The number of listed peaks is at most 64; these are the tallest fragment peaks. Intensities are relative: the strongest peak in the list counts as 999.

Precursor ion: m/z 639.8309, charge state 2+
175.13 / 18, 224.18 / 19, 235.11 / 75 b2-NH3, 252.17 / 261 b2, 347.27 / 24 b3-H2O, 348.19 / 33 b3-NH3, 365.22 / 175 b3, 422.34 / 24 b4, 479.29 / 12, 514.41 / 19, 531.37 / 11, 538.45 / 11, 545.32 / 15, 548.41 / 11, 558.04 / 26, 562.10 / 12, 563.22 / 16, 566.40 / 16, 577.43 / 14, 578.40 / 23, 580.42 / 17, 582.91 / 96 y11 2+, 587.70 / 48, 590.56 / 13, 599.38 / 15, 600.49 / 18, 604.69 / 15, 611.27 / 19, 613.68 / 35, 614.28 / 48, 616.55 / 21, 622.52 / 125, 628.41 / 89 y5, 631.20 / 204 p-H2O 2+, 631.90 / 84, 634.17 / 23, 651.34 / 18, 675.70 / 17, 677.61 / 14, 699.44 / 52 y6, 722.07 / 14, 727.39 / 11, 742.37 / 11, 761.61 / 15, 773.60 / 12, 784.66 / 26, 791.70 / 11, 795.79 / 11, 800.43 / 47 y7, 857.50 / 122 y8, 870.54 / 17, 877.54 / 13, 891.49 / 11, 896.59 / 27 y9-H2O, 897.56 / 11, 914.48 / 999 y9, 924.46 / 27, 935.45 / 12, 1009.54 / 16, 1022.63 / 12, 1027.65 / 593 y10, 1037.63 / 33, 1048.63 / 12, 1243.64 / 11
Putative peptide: NHIGGTAPEQVR
Assignment confidence: firm
Modifications: none; Calculated monoisotopic mass: 1277.6476 Da; Error: -0.3 ppm; Explained intensity: 73%; Measured neutral mass: 1277.647 Da; Residues whose order the peaks leave open: P8-R12

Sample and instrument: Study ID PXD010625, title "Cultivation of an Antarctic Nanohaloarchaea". The study cultivates the Antarctic nanohaloarchaeon Candidatus Nanohaloarchaeum antarcticus and shows it depends on the haloarchaeal host Halorubrum lacusprofundi. Proteomics of an enrichment co-culture rich in the nanohaloarchaeon assessed its metabolic pathways and the very large SPEARE protein. Protein from one culture was separated by gel electrophoresis into molecular-weight slices, and each slice was analysed. The sample: run type: fraction series; organism: Candidatus Nanohaloarchaeum antarcticus with Halorubrum lacusprofundi (enrichment co-culture); material: cells (whole cell protein extract); extract: SDS-PAGE gel slice, in-gel trypsin digest; fraction: gel slice 52-95 kDa. The proteins underwent trypsin digestion. The instrument in this experiment was Orbitrap Fusion Lumos. Low-resolution MS/MS; allow 0.5 m/z on fragment masses.